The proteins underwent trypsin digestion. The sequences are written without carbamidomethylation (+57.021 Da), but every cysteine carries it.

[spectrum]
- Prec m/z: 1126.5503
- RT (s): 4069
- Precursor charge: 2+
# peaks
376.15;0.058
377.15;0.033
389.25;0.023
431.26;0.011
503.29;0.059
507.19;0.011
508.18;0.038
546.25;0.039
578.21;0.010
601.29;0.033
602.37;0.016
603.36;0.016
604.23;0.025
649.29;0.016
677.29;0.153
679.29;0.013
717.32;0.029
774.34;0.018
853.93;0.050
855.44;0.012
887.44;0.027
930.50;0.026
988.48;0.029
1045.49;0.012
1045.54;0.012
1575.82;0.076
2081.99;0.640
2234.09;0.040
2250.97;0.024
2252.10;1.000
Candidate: AVPYDMPITGYNNDVVNTLR
Certainty: 0.99
Mods: none
Theoretical neutral mass: 2251.0943 Da
Error: -3.7 ppm
Bonds covered: 11 of 19
Neutral mass: 2251.086 Da
Fragment assignments: 2252.10 [precursor] | 2081.99 [y18] | 677.29 [b6] | 1575.82 [y14] | 503.29 [y4] | 376.15 [internal-PYD] | 853.93 [y15^2] | 546.25 [b5] | 717.32 [internal-PYDMPI] | 988.48 [b9] | 887.44 [b8] | 930.50 [y8] | 389.25 [y3] | 774.34 [b7] | 602.37 [y5] | 1045.49 [b10] | 507.19 [internal-PYDM]